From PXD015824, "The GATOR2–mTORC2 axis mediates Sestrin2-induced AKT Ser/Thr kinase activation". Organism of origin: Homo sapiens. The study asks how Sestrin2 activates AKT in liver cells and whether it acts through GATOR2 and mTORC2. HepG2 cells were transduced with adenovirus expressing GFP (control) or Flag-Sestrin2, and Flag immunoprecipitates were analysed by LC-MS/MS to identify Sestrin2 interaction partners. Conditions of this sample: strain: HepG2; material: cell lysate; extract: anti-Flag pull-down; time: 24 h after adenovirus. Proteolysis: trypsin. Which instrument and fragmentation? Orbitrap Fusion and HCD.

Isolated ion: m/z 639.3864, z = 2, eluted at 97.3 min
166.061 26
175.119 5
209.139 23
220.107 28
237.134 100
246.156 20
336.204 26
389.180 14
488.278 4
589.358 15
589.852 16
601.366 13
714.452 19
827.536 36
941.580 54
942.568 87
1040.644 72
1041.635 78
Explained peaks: 175.119 (y1 +R); 246.156 (y2 +A); 488.278 (y4 +IE); 601.366 (y5 +L); 714.452 (y6 +L); 827.536 (y7 +L); 942.568 (y8 +N[Deamidated]); 1041.635 (y9 +V); 589.852 (y10++ +H); 237.134 (b2 +VH); 336.204 (b3 +V); 209.139 (a2)
Interpretation: VHVN[Deamidated]LLLIEAR, outside chance, 35%; VHVN[Deamidated]LLLLEAR, outside chance, 35%; VHVNLLLIEAR isolated at M+1, outside chance, 20%